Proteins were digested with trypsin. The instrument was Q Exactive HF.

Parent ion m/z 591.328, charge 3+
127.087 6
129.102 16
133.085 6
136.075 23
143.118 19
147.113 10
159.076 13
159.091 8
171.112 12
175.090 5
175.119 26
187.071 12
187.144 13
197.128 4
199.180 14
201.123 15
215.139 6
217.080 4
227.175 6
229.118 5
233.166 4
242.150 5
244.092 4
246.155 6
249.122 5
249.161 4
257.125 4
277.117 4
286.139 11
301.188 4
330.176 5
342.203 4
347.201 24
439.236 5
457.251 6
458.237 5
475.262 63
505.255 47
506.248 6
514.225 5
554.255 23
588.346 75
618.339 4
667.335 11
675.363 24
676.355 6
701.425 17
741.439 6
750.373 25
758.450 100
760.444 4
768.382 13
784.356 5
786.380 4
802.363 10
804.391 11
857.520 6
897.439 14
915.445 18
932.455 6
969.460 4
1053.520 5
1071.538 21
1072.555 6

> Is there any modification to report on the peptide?
None to report.

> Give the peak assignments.
143.118 -> int GI-CO, 171.112 -> int GI, 175.119 -> y1, 187.144 -> a2, 197.128 -> b2-H2O, 199.180 -> int II-CO, 201.123 -> int DI-CO, 215.139 -> b2, 227.175 -> int II, 229.118 -> int DI, 242.150 -> int IQ, 246.155 -> y2, 249.122 -> int TF, 330.176 -> y3-NH3, 347.201 -> y3, 439.236 -> b4, 457.251 -> y4-H2O, 458.237 -> b8^2, 475.262 -> y4, 554.255 -> b5, 588.346 -> y5, 667.335 -> b6, 701.425 -> y6, 741.439 -> y7-NH3, 750.373 -> b7-H2O, 758.450 -> y7, 768.382 -> b7, 857.520 -> y8, 897.439 -> b8-H2O, 915.445 -> b8, 1053.520 -> b10-H2O, 1071.538 -> b10

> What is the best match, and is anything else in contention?
LTSHDITFVGIIQTAR
Confidence in the match: almost certain, 99%
Further peaks fit a co-eluting peptide: DAQQAVDLGAEGIGLC[+57.0215]R, charge 3, m/z 591.62; its peaks: 187.071 -> b2, 505.255 -> y4, 514.225 -> b5, 618.339 -> y5, 675.363 -> y6, 932.455 -> y9, 969.460 -> b10